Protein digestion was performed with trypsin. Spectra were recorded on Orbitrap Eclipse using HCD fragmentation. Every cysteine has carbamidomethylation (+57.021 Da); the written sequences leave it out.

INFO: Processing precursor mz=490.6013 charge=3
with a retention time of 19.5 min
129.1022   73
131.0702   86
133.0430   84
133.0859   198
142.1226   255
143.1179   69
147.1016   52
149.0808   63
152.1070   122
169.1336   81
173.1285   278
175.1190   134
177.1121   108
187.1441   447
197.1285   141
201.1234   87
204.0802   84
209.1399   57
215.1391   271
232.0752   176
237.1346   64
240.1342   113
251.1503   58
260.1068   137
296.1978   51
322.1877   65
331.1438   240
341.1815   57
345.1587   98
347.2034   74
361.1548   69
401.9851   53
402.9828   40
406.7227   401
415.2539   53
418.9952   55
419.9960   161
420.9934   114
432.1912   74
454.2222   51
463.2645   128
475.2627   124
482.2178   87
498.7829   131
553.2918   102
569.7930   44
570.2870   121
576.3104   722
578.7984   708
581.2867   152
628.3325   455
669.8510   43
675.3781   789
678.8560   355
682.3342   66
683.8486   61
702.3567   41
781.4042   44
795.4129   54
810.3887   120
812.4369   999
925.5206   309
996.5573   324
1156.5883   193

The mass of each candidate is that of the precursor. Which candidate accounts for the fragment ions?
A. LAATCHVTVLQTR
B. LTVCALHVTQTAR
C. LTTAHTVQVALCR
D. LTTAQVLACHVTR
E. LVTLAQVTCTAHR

B

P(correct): 0.99
Marked peaks: 133.0430 C(cam) immonium; 173.1285 int TV-CO; 175.1190 y(1)+; 187.1441 a(2)+; 197.1285 b(2)-H2O+; 201.1234 int TV; 204.0802 int CA-CO; 209.1399 int HV-CO; 215.1391 b(2)+; 232.0752 int CA; 237.1346 int HV; 251.1503 int LH; 260.1068 int VC; 296.1978 b(3)-H2O+; 322.1877 int ALH; 331.1438 int VCA; 345.1587 int CAL; 347.2034 y(3)+; 361.1548 int TVC; 406.7227 y(7)++; 432.1912 int TVCA; 463.2645 y(8)++; 475.2627 y(4)+; 482.2178 int CALH; 498.7829 y(9)++; 553.2918 b(10)-H2O++; 569.7930 y(10)-H2O++; 570.2870 y(10)-NH3++; 576.3104 y(5)+; 578.7984 y(10)++; 628.3325 y(11)++; 669.8510 y(12)-H2O++; 675.3781 y(6)+; 678.8560 y(12)++; 795.4129 b(7)+; 812.4369 y(7)+; 925.5206 y(8)+; 996.5573 y(9)+; 1156.5883 y(10)+